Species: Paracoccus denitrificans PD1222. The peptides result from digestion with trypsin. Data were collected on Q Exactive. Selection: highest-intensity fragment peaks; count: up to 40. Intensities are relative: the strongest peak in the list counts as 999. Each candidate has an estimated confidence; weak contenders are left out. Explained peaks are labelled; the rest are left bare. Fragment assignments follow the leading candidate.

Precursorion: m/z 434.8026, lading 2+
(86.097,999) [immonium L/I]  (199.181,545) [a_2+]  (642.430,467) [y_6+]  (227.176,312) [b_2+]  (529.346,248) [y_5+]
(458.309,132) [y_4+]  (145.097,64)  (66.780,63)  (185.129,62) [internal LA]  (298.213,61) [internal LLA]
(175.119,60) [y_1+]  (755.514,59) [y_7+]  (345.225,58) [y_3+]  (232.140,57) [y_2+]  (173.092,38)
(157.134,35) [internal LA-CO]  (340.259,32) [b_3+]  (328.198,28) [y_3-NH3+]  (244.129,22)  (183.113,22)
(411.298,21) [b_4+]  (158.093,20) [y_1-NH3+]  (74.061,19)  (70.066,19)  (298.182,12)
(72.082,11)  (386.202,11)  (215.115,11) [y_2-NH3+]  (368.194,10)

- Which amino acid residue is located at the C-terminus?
  Arginine (R)

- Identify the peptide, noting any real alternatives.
  LLLALLGR
Assignment confidence: high
Next best: none close

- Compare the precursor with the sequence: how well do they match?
  The deviation from the calculated m/z of 434.8026 is +0.1 ppm.

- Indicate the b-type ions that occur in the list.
  b2, b3 and b4.